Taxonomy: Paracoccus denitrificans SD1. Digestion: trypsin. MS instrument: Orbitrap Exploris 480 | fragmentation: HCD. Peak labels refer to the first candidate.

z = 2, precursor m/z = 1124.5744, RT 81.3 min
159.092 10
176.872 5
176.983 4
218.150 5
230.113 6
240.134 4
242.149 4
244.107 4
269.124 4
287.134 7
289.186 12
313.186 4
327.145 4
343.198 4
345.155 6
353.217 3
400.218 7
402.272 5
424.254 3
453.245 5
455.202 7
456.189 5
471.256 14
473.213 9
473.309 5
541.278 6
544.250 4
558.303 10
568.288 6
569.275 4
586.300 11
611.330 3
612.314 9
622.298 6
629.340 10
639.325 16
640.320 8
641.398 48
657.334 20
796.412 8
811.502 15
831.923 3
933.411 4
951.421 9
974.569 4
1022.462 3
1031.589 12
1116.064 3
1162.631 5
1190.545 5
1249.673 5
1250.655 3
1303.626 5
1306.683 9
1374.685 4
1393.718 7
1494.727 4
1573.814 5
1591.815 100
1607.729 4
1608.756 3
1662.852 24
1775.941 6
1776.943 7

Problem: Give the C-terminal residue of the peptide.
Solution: Lysine, written K.

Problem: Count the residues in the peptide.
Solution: It has 23 residues.

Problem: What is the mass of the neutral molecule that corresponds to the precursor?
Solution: 2247.134 Da. Working: subtract the proton mass 1.00728 from the m/z, then multiply by 2.

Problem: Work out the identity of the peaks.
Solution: 218.150 (y2), 289.186 (y3), 402.272 (y4), 473.309 (y5), 641.398 (y7), 811.502 (y9), 974.569 (y10), 1031.589 (y11), 1162.631 (y12), 1249.673 (y13), 1306.683 (y14), 1393.718 (y15), 1591.815 (y17), 796.412 (y17++), 1662.852 (y18), 831.923 (y18++), 1775.941 (y19), 244.107 (b2), 345.155 (b3), 473.213 (b4), 586.300 (b5), 657.334 (b6), 1573.814 (y17-H2O), 327.145 (b3-H2O), 455.202 (b4-H2O), 456.189 (b4-NH3), 568.288 (b5-H2O), 569.275 (b5-NH3), 639.325 (b6-H2O), 558.303 (a5), 629.340 (a6), 1116.064 (precursor-NH3++), 230.113 (internal TQ), 240.134 (internal PAA), 242.149 (internal QL), 269.124 (internal GTQ-H2O), 287.134 (internal GTQ), 313.186 (internal QLA), 343.198 (internal TQL), 353.217 (internal LPAA), 400.218 (internal GTQL), 424.254 (internal PAAIA), 159.092 (immonium W), 1776.943 (y19 13C)

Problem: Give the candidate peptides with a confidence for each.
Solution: WGTQLAPTSGSMGYGLPAAIAAK [secure]

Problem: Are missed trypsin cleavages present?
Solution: None.

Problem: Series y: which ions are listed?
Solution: y2, y3, y4, y5, y7, y9, y10, y11, y12, y13, y14, y15, y17, y18 and y19.

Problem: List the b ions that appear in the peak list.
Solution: b2, b3, b4, b5 and b6.